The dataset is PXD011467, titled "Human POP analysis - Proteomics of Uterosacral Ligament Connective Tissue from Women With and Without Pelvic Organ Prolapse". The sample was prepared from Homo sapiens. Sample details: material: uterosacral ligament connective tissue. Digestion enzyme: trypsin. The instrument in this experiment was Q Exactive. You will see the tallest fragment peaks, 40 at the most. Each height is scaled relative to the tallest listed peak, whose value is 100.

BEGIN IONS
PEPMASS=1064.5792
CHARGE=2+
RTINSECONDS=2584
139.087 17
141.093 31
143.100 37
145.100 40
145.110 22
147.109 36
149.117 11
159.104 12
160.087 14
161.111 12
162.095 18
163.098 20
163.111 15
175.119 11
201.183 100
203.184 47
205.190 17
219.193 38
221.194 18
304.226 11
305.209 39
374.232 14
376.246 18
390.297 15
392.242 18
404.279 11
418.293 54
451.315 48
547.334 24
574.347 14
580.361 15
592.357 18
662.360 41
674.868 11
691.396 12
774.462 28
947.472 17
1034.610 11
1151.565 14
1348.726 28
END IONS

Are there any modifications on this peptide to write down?
Yes. Mods: an iTRAQ 8-plex tag on the N-terminus and an iTRAQ 8-plex tag on K14.

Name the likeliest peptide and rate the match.
[iTRAQ8plex]-IEDGNNFGVAVQEK[iTRAQ8plex]
Assignment confidence: 99%

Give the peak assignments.
418.293 → b(1)
451.315 → y(1)
662.360 → b(3)
305.209 → tag ion
547.334 → b(2)
947.472 → b(6)
390.297 → a(1)
580.361 → y(2)
1151.565 → b(8)
691.396 → y(3)-NH3
1034.610 → y(7)

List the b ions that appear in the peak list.
b1, b2, b3, b6 and b8.

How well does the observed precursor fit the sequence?
The error is +0.8 ppm relative to the theoretical m/z of 1064.5784.

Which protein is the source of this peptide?
Proteasome activator complex subunit 1 (PSME1, Q06323), residues 142 to 155.

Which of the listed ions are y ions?
y1, y2 and y7.